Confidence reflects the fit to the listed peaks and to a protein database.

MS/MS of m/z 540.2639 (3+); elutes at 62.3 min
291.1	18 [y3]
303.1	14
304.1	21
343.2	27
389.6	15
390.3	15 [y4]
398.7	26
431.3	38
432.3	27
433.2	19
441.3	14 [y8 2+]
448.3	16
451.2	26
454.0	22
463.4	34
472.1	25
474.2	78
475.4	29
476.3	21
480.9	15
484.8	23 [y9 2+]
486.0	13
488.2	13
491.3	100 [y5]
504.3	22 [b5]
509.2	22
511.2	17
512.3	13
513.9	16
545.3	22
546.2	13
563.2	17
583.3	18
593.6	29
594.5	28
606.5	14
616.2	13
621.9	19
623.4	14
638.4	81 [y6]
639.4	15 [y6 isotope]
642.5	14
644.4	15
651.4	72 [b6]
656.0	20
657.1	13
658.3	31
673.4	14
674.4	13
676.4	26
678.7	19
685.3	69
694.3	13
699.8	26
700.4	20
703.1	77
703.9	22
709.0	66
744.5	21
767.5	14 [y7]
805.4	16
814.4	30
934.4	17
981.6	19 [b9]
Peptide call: IADFGFSNEFTVGSK (confidence 0.99)
Chemical formula: C74H107N17O24; Theoretical neutral mass: 1617.7675 Da; Share of listed intensity explained: 24%; Cleavages seen: 8 of 14; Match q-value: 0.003; Order not fixed by the main ion series: I1-G5, G13-K15

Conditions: The study's record names Mus musculus and Rattus norvegicus. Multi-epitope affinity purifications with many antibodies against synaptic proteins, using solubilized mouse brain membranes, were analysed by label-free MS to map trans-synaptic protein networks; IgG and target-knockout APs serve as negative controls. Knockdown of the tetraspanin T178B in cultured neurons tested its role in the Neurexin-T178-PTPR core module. The sample: material: brain membrane fraction; treatment: affinity purification with anti-CAC1E; method: Orbitrap Elite, CID top10. The digestion used trypsin. The method of fragmentation was CID. Fragments were measured at unit resolution, so match them within 0.5 m/z.